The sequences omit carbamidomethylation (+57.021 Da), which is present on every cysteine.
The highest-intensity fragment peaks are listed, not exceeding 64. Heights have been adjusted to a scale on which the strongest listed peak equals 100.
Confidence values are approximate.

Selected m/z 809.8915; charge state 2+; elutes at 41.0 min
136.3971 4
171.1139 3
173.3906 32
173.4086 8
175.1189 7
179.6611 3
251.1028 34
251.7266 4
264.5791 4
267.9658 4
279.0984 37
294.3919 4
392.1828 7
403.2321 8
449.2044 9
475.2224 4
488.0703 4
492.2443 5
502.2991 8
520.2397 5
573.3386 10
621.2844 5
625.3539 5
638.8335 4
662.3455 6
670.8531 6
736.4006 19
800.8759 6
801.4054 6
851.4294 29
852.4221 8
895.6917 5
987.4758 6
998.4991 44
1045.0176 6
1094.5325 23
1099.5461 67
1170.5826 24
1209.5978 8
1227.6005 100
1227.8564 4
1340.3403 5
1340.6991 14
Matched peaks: 175.1189 = y1 +R | 403.2321 = y3 +ID | 502.2991 = y4 +V | 573.3386 = y5 +A | 736.4006 = y6 +Y | 851.4294 = y7 +D | 998.4991 = y8 +F | 1099.5461 = y9 +T | 1170.5826 = y10 +A | 1227.6005 = y11 +G | 1340.6991 = y12 +L | 670.8531 = y12++ | 279.0984 = b2 +DY | 392.1828 = b3 +L | 449.2044 = b4 +G | 520.2397 = b5 +A | 621.2844 = b6 +T | 1209.5978 = y11-H2O | 251.1028 = a2 | 492.2443 = a5 | 171.1139 = LG internal
Putative peptide: DYLGATFDYAVIDR [99%]
Mods: none
Theoretical neutral mass: 1617.7675 Da
Mass error: +0.6 ppm
Share of listed intensity explained: 74%
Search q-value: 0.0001
Precursor neutral mass: 1617.768 Da
Order not fixed by the main ion series: D1-Y2, I12-D13

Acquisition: The origin of the sample is Ferrimicrobium acidiphilum DSM 19497. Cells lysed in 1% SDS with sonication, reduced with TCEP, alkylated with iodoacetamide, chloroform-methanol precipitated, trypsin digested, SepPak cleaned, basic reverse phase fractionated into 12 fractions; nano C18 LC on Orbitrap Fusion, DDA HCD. Conditions of this sample: run type: fraction series; strain: DSM 19497; material: cells; fraction: basic reverse phase fraction 09. Cleavage enzyme: trypsin. Instrument: Orbitrap Fusion (fragmentation by HCD).